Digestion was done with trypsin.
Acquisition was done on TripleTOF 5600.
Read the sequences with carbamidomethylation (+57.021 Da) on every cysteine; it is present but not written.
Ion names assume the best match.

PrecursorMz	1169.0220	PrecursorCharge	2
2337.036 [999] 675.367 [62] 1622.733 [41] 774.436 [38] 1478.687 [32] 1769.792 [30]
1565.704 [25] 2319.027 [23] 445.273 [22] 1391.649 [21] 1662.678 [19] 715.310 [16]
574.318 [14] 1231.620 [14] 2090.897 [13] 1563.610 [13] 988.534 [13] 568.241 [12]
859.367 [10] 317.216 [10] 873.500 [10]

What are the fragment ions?
m/z 2337.036: parent+
m/z 675.367: y6+
m/z 1622.733: y15+
m/z 774.436: y7+
m/z 1478.687: y13+
m/z 1769.792: y16+
m/z 1565.704: y14+
m/z 445.273: y4+
m/z 1391.649: y12+
m/z 1662.678: b15+
m/z 715.310: b6+
m/z 574.318: y5+
m/z 1231.620: y11+
m/z 2090.897: y19+
m/z 1563.610: b14+
m/z 988.534: y9+
m/z 568.241: b5+
m/z 859.367: b8+
m/z 317.216: y3+
m/z 873.500: y8+

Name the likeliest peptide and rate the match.
VFSSM[+15.9949]FGSSCNEDVVTEQVAK - near certain, 99%